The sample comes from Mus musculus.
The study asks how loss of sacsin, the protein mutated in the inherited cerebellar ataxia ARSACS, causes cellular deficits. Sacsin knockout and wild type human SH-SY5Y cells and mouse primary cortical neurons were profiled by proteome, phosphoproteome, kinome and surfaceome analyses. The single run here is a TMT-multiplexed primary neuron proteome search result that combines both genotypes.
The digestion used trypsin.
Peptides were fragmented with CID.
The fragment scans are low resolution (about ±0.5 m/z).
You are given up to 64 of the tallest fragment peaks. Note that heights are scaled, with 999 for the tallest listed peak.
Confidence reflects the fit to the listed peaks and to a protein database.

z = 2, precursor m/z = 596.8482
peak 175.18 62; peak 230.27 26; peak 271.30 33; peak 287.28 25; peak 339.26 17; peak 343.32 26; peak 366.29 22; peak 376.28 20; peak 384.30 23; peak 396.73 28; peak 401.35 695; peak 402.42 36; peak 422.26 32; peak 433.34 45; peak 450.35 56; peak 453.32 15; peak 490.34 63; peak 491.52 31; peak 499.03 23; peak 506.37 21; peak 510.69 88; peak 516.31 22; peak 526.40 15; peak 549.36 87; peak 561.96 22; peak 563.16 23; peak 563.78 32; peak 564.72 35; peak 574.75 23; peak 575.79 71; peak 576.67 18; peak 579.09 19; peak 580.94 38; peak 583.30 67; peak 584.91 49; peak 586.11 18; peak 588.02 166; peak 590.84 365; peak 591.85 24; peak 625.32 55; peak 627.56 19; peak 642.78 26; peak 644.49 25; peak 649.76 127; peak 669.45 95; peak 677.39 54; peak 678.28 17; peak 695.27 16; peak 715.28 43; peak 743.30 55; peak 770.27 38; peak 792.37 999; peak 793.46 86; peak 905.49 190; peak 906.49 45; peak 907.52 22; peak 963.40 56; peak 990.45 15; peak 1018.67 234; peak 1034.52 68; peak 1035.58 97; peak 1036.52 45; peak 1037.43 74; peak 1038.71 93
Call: (tmt)-GYVQDLLR
P(correct): 0.99
Mods: a TMT 6/10/11-plex tag on the N-terminus; Elemental formula: C51[13C]4H90N13[15N]O15; Intensity explained: 56%; Backbone bonds with an ion: 7 of 7; Measured neutral mass: 1191.682 Da
Identified fragments:
792.37  b5
401.35  y3
1018.67  b7
905.49  b6
588.02  prec-H2O^2+
549.36  b3
793.46  b5 iso1
175.18  y1
450.35  b2
677.39  b4
402.42  y3 iso1
271.30  y2-NH3
422.26  a2
287.28  b1
644.49  y5
384.30  y3-NH3
516.31  y4
678.28  b4 iso1